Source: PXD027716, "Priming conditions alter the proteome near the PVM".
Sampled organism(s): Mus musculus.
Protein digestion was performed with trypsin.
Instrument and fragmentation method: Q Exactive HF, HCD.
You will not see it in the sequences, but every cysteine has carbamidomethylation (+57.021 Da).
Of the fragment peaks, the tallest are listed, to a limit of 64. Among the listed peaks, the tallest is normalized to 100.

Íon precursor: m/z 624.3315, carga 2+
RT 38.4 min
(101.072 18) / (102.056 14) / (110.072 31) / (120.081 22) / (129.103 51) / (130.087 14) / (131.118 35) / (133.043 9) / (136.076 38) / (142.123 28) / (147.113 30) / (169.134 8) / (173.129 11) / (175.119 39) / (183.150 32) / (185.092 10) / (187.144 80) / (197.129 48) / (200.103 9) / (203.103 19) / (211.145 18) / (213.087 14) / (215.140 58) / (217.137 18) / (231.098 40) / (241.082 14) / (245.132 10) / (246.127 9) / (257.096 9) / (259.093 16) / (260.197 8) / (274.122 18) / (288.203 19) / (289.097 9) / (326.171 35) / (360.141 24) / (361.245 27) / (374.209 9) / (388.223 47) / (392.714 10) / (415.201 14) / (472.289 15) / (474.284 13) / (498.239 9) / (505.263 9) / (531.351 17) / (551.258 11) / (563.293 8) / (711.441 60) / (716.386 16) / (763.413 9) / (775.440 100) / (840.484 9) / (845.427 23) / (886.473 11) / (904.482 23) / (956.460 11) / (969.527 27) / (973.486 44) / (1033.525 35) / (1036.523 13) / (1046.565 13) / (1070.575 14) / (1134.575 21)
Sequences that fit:
- ITEEPM(ox)GITLK - 0.99
Molecular formula: C54H94N12O19S; Calculated mass: 1246.6479 Da; Mass error: +0.4 ppm; Backbone bonds with an ion: 8 of 10; From protein: 55 kDa erythrocyte membrane protein (Mpp1, P70290)
Ions assigned: 775.440: y7 | 187.144: a2 | 711.441: y7-CH4SO | 215.140: b2 | 129.103: y1-H2O | 197.129: b2-H2O | 388.223: y7++ | 1033.525: y9 | 326.171: b3-H2O | 147.113: y1 | 969.527: y9-CH4SO | 361.245: y3 | 360.141: int. TEE | 904.482: y8 | 1134.575: y10 | 531.351: y5 | 130.087: y1-NH3 | 415.201: int. PM(ox)GI | 1070.575: y10-CH4SO | 102.056: imm(E) | 886.473: y8-H2O | 840.484: y8-CH4SO | 260.197: y2